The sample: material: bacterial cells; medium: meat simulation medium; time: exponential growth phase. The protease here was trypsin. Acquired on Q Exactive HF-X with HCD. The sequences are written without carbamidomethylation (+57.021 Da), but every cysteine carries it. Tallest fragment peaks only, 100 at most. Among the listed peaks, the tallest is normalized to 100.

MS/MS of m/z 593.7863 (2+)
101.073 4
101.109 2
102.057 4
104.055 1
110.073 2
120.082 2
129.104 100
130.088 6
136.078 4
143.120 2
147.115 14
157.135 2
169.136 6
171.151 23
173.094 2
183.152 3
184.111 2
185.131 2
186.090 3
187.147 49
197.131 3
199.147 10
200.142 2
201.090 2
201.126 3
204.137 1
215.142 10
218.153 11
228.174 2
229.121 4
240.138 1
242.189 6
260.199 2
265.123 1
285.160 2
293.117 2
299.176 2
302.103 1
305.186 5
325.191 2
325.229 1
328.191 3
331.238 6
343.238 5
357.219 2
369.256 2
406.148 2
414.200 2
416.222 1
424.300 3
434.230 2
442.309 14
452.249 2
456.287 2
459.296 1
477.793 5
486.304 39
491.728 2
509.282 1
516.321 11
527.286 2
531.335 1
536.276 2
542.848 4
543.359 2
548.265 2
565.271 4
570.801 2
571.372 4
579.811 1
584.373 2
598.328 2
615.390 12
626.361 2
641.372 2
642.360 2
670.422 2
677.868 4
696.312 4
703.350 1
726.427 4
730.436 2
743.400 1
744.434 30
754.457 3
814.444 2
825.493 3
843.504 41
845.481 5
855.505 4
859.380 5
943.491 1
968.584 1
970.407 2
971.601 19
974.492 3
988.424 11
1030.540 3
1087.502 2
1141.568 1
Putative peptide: VVEYMMETGK (very high, 99%)
Chemical formula: C51H83N11O17S2 | Backbone bonds with an ion: 9 of 9 | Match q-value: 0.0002 | Measured neutral mass: 1185.558 Da | Order taken from the database: none
Matched peaks: {"129.104": "y1-H2O", "171.151": "a2", "147.115": "y1", "988.424": "y8", "199.147": "b2", "130.088": "y1-NH3", "859.380": "y7", "305.186": "y3", "136.078": "immonium Y", "565.271": "y5", "696.312": "y6", "102.057": "immonium E", "328.191": "b3", "434.230": "y4", "970.407": "y8-H2O", "1087.502": "y9", "101.109": "immonium K", "104.055": "immonium M", "204.137": "y2", "416.222": "y4-H2O"}
Looks chimeric with: TLKVEVGQLAK, charge 2, m/z 593.37; its peaks: b2 215.142, y2 218.153, y3 331.238, b3 343.238, b4 442.309, y4 459.296, y5 516.321, y6 615.390, b6 670.422, y7 744.434, y8 843.504, b8 855.505, b9 968.584, y9 971.601